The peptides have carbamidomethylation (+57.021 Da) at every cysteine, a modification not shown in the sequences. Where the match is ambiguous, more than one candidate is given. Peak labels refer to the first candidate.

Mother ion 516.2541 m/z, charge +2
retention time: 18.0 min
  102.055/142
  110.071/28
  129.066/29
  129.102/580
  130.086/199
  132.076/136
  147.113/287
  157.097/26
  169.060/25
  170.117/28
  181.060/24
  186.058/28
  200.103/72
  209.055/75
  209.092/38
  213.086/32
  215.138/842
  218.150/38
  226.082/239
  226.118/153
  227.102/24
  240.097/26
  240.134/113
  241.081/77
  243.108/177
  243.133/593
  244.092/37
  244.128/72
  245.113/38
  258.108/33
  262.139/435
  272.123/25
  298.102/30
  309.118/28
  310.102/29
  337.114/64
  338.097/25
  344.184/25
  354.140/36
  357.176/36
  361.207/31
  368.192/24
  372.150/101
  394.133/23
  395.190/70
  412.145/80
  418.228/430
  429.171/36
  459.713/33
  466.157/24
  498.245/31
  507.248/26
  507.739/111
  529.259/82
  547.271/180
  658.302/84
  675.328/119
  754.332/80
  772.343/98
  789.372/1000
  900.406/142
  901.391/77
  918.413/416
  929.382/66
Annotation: y1 (147.113) | y2 (262.139) | y3 (361.207) | y4 (418.228) | y5 (547.271) | y6 (675.328) | y7 (789.372) | y7(2+) (395.190) | y8 (918.413) | y8(2+) (459.713) | b2 (243.133) | b3 (357.176) | y1-H2O (129.102) | y1-NH3 (130.086) | y2-H2O (244.128) | y2-NH3 (245.113) | y3-NH3 (344.184) | y5-H2O (529.259) | y6-NH3 (658.302) | y7-NH3 (772.343) | y8-H2O (900.406) | y8-NH3 (901.391) | a2 (215.138) | precursor-H2O(2+) (507.248) | precursor-NH3(2+) (507.739) | int GV (157.097) | int EN-H2O (226.082) | int QE-H2O (240.097) | int NQ (243.108) | int EN (244.092) | int QE (258.108) | int GVD (272.123) | int ENQ-H2O (354.140) | int ENQ (372.150) | int NQEG (429.171) | immonium E (102.055)
Possible identities:
#1 IENQEGVDK (very strong, 99%)
Modifications: none
Theoretical neutral mass: 1030.4931 Da
Error: +0.5 ppm
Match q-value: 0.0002
From protein: Pyruvate kinase (Bma-pyk-1, A0A0K0JAY7)
Position in protein: 296-304
Order not shown by the fragments: none

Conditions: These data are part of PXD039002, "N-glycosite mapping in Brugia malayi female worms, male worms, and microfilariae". The sample is from Brugia malayi. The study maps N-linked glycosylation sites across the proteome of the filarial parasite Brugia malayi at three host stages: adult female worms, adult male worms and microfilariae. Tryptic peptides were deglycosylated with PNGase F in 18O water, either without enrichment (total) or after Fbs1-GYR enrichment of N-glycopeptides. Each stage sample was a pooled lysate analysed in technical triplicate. Experimental condition: material: whole worms; time: adult female; treatment: PNGase F deglycosylation in 18O water; extract: total tryptic peptides (no enrichment). Protein digestion was performed with trypsin. The spectra come from Q Exactive, and fragmentation was by HCD.